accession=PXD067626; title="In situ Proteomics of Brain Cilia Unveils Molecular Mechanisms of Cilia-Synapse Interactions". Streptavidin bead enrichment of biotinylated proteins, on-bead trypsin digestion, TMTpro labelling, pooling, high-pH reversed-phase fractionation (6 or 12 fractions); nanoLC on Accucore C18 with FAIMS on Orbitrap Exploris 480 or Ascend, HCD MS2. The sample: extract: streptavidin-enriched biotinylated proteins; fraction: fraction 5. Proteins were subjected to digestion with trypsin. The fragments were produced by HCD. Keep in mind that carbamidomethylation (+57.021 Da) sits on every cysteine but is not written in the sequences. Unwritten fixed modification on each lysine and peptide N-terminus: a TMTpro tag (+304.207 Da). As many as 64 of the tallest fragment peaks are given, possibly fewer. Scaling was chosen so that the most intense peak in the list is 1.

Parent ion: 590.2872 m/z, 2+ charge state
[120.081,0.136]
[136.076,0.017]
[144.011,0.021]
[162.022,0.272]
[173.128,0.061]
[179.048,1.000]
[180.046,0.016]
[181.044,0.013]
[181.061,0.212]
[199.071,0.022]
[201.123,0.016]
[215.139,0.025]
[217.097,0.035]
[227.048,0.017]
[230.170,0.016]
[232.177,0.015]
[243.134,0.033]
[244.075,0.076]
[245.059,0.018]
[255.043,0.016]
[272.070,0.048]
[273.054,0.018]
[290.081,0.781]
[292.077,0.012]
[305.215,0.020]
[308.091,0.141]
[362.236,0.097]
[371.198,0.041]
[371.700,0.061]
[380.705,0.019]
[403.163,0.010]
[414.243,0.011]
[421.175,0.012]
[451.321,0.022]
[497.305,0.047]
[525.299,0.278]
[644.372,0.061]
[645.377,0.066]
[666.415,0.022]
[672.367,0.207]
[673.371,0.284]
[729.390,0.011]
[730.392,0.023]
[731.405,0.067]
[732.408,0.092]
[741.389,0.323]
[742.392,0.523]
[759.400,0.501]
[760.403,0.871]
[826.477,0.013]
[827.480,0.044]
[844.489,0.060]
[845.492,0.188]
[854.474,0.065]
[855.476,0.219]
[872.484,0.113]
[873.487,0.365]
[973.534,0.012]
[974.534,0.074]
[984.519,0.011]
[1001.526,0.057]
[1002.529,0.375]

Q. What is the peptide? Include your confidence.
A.
1) GYFSIEC	99%

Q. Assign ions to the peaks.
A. immonium F (120.08) | immonium Y (136.08) | int SI-28 (173.13) | y1 (179.05) | int SI (201.12) | int IE-28 (215.14) | int IE (243.13) | y2-18 (290.08) | whole tag (305.22) | y2 (308.09) | b1 (362.24) | y3-18 (403.16) | y3 (421.18) | a2 (497.31) | b2 (525.30) | a3 (644.37) | b3 (672.37) | a4 (731.41) | b4-18 (741.39) | b4 (759.40) | a5 (844.49) | b5-18 (854.47) | b5 (872.48) | a6 (973.53) | b6 (1001.53)

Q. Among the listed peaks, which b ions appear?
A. b1, b2, b3, b4, b5 and b6.

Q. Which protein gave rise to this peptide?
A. Protein phosphatase 3 catalytic subunit alpha (Ppp3ca, P63328), residues 123 to 129; number of other genes with the same peptide: 2.

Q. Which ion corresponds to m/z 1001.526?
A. m/z 1001.526 is assigned as b6, that is, the first 6 residues (GYFSIE), charge 1+.